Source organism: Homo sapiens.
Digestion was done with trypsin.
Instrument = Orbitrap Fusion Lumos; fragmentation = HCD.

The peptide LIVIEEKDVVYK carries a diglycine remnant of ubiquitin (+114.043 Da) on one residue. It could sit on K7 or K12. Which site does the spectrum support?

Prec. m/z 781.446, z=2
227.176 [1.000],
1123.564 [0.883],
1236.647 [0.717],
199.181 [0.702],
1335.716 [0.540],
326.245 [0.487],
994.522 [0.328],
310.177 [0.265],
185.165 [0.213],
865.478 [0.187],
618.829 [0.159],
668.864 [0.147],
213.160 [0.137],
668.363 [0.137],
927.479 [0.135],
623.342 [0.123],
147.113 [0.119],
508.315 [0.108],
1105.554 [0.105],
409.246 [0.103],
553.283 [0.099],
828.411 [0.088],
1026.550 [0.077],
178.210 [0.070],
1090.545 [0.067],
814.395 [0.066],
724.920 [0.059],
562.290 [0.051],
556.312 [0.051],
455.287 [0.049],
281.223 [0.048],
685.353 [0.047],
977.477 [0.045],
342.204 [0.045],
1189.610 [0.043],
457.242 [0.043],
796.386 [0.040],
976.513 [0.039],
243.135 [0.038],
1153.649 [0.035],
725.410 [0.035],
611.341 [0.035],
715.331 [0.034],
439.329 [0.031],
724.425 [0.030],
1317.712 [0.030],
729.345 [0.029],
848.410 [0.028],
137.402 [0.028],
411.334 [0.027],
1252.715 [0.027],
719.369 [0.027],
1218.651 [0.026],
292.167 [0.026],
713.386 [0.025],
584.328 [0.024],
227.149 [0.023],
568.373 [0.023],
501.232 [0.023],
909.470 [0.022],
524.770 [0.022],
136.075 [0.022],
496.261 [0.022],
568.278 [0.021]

The site is K7, that is, LIVIEEK(gg)DVVYK. The observation of y1 at 147.113, y2 at 310.177 and y5 at 623.342 is consistent with K7 and inconsistent with K12.

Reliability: very strong
Interpreted peaks: Imm-Y = 136.075; y1 = 147.113; internal IV-CO = 185.165; a2 = 199.181; internal IV = 213.160; b2 = 227.176; internal IE = 243.135; y2-H2O = 292.167; y2 = 310.177; b3 = 326.245; internal VIE = 342.204; y3 = 409.246; a4 = 411.334; b4 = 439.329; internal IVIE = 455.287; internal K(gg)DV = 457.242; internal EEK(gg) = 501.232; y4 = 508.315; y8-H2O++ = 553.283; internal K(gg)DVV = 556.312; y8++ = 562.290; b5 = 568.373; y9++ = 618.829; y5 = 623.342; y10++ = 668.363; y10++ 13C = 668.864; y6 = 865.478; y7-H2O = 976.513; y7 = 994.522; y8-H2O = 1105.554; y8 = 1123.564; b9 = 1153.649; y9-H2O = 1218.651; y9 = 1236.647; b10 = 1252.715; y10-H2O = 1317.712; y10 = 1335.716